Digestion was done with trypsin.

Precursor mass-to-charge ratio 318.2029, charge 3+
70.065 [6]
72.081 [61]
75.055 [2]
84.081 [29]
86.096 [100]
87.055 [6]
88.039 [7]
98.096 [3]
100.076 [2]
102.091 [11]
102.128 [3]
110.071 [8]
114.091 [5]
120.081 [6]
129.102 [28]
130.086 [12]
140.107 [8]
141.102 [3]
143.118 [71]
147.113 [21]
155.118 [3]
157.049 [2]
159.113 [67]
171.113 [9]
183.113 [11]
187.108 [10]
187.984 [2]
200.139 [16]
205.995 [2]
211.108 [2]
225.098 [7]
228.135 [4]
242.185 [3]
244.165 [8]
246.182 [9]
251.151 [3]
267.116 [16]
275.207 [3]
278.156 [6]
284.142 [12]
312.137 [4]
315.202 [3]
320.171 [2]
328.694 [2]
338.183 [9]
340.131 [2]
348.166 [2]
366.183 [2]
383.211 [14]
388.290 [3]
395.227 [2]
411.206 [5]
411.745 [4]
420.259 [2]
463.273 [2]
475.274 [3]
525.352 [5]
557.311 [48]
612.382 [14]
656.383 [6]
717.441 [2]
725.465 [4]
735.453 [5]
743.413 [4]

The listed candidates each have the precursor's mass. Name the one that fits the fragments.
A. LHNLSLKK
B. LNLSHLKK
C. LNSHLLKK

Result: B, LNLSHLKK. b and y ions matched in the spectrum: 5 for A, 8 for B and 6 for C.

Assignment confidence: 99%
Interpreted peaks: 147.113 is y1, 275.207 is y2, 388.290 is y3, 525.352 is y4, 612.382 is y5, 725.465 is y6, 420.259 is y7++, 228.135 is b2, 129.102 is y1-H2O, 130.086 is y1-NH3, 411.745 is y7-NH3++, 211.108 is b2-NH3, 200.139 is a2, 320.171 is int(LSH-H2O), 338.183 is int(LSH), 84.081 is imm(K-NH3), 86.096 is imm(L/I), 87.055 is imm(N), 110.071 is imm(H)